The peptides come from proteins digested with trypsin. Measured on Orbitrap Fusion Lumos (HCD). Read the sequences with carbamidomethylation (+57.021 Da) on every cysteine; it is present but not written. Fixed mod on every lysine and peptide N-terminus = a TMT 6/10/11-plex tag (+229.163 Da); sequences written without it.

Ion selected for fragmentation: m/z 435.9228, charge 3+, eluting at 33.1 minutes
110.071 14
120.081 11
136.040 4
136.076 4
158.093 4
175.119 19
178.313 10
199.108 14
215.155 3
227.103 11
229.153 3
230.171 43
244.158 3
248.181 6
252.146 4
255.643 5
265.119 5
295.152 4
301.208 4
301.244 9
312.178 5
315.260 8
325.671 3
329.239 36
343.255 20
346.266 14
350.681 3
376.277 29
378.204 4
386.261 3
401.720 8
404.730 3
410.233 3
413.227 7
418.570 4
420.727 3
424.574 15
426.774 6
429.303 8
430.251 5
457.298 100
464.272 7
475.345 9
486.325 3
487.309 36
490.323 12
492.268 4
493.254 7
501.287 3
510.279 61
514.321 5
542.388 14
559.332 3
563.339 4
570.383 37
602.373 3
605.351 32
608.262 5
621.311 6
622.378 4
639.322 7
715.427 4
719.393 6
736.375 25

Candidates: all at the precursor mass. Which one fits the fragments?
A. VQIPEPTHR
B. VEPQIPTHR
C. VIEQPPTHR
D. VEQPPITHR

A

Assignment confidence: 99%
Peak annotations: 175.12 [y1]; 312.18 [y2]; 413.23 [y3]; 510.28 [y4]; 255.64 [y4(2+)]; 639.32 [y5]; 736.38 [y6]; 329.24 [b1]; 457.30 [b2]; 570.38 [b3]; 158.09 [y1-NH3]; 295.15 [y2-NH3]; 492.27 [y4-H2O]; 493.25 [y4-NH3]; 621.31 [y5-H2O]; 301.24 [a1]; 429.30 [a2]; 542.39 [a3]; 199.11 [internal-PT]; 227.10 [internal-PE]; 110.07 [imm(H)]; 230.17 [whole tag]